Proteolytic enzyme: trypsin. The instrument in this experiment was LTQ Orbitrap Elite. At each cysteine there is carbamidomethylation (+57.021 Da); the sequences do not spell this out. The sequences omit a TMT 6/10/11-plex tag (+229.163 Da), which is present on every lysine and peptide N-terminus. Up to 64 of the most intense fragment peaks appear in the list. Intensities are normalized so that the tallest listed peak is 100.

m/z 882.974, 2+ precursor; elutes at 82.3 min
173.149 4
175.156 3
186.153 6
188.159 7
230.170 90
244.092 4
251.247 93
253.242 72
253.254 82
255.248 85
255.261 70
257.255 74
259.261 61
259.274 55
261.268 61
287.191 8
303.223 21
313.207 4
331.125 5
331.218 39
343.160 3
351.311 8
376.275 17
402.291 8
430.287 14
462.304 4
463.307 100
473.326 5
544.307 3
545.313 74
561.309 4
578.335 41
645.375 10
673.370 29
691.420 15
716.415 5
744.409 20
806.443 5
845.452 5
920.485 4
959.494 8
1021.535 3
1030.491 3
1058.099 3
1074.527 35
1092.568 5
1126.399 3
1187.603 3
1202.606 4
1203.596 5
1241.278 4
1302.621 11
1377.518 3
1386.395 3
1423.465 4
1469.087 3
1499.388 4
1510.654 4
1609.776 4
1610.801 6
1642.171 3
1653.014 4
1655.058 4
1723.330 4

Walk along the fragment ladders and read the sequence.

Neutral precursor mass: 1763.933 Da, from m/z 882.974 at charge 2+.

y ions, from the C-terminus, starting at water plus a proton (19.018):
y1 376.275: +357.257 = K(+229.16)
y2 463.307: +87.032 = S
y3 578.335: +115.028 = a gap consistent with D
y4 691.420: +113.085 = L/I
y5 806.443: +115.023 = D
y6 920.485: +114.042 = N
y7 1021.535: +101.050 = T
y8 1092.568: +71.033 = A
Intact peptide (MH+) less the final y ion: 672.37 = residues left unassigned

The b ions, taken from the N-terminus, build up from a proton (1.007):
b1 331.218: +330.211 = T with the terminal +229.16
b2 430.287: +99.069 = V
b3 545.313: +115.026 = D
b4 673.370: +128.057 = Q
b5 744.409: +71.039 = A
b6 845.452: +101.043 = T
b7 959.494: +114.042 = N
b8 1074.527: +115.033 = D
b9 1187.603: +113.076 = L/I
b10 1302.621: +115.018 = a gap consistent with D
Remaining mass between the last b ion and MH+ - H2O: 444.31 = a gap that may be K(+229.16) + S (this step gives no order)

These singly charged ions give only part of the sequence: TVDQATNDL[115.018]SK. L stands for leucine or isoleucine, which have the same mass.

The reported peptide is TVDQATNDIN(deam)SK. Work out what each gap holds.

N(deam) weighs 115.027, for the gap of 115.018.
Total: 1763.931 Da calculated, 1763.933 Da from the precursor.

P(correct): 99%
Fragment matches:
376.275,y1
463.307,y2
578.335,y3
691.420,y4
806.443,y5
920.485,y6
1021.535,y7
1092.568,y8
331.218,b1
430.287,b2
545.313,b3
673.370,b4
744.409,b5
845.452,b6
959.494,b7
1074.527,b8
1187.603,b9
1302.621,b10
561.309,y3-NH3
1202.606,y9-H2O
1203.596,y9-NH3
303.223,a1
402.291,a2
645.375,a4
716.415,a5
331.125,internal-TND
343.160,internal-VDQ
230.170,intact tag